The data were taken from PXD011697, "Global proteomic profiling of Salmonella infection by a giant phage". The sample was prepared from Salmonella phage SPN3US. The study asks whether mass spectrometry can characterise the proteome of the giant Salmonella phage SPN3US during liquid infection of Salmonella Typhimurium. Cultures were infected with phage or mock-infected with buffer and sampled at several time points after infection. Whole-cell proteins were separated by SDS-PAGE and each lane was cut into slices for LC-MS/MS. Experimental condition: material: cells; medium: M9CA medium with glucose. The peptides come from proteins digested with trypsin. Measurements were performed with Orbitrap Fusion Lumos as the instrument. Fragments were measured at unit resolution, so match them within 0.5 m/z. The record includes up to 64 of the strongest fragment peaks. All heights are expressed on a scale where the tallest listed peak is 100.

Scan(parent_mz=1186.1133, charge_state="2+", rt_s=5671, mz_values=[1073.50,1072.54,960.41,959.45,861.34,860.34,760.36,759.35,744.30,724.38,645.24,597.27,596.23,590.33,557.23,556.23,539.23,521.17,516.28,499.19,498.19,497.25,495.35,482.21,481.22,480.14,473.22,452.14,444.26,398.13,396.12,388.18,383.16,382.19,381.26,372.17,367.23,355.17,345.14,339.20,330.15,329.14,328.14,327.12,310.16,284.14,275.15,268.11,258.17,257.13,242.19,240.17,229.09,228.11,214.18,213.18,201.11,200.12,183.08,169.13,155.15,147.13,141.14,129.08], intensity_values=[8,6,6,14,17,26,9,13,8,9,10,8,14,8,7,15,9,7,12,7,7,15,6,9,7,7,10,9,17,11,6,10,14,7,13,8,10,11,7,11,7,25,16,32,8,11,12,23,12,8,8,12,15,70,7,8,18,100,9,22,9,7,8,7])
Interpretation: NIVNDPAVVFDDIVTNEQIQK
Certainty: 99%
Modified residues: none
Monoisotopic mass: 2370.2067 Da
Precursor mass error: +2.3 ppm
Bond coverage: 13 of 20
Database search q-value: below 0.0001
Measured neutral mass: 2370.212 Da
Residues the ladder does not order: N1-I2, N4-D5, P6-A7, V8-D12
Peak labels: {"y1-H2O": 129.08, "y1": 147.13, "a2": 200.12, "b2": 228.11, "y2-H2O": 257.13, "y2-NH3": 258.17, "y2": 275.15, "b3-NH3": 310.16, "b3": 327.12, "y3": 388.18, "y4": 516.28, "b5-NH3": 539.23, "b5": 556.23, "b5 iso1": 557.23, "y5": 645.24, "b7": 724.38, "y6": 759.35, "y7": 860.34, "y7 iso1": 861.34, "y8": 959.45, "y8 iso1": 960.41, "y9": 1072.54}